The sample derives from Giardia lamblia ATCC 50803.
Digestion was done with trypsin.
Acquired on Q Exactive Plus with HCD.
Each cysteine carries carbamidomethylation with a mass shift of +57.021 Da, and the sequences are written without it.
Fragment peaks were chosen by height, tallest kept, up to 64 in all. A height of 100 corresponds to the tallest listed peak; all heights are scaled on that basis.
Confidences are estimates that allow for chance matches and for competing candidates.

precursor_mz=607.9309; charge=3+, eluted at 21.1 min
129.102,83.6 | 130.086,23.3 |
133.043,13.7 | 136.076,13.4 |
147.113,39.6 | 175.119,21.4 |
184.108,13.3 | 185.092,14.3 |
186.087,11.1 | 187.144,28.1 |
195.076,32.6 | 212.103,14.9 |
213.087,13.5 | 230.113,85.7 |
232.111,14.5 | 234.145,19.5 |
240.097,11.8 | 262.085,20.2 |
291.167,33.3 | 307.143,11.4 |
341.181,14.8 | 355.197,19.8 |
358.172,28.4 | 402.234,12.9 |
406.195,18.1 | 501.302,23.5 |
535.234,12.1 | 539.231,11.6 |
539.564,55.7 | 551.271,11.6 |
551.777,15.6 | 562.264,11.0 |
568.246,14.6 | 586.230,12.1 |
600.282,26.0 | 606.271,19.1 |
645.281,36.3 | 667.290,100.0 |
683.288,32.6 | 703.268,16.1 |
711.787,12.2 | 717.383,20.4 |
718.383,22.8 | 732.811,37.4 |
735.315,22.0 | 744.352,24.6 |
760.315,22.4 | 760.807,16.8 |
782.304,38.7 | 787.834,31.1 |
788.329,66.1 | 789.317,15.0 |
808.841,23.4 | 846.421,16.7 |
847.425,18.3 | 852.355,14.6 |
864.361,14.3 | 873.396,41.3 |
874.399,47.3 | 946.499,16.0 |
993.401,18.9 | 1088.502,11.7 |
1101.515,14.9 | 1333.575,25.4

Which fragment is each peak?
147.113 y1 +K
234.145 y2 +S
291.167 y3 +G
406.195 y4 +D
535.234 y5 +E
606.271 y6 +A
735.315 y7 +E
864.361 y8 +E
993.401 y9 +E
1333.575 y12 +PDK
667.290 y12(2+)
732.811 y13(2+) +M
230.113 b2 +TQ
358.172 b3 +Q
129.102 y1-H2O
130.086 y1-NH3
787.834 y14-H2O(2+)
788.329 y14-NH3(2+)
852.355 y15-NH3(2+)
212.103 b2-H2O
213.087 b2-NH3
683.288 b6-H2O
341.181 internal-PDK

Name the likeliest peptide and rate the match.
  TQQMPDKEEEAEDGSK [near certain, 99%]
Probably co-isolated: TREEEVEVESEPEKK (3+), giving y4 501.302, b5 645.281, b6 744.352, y7 846.421, b7 873.396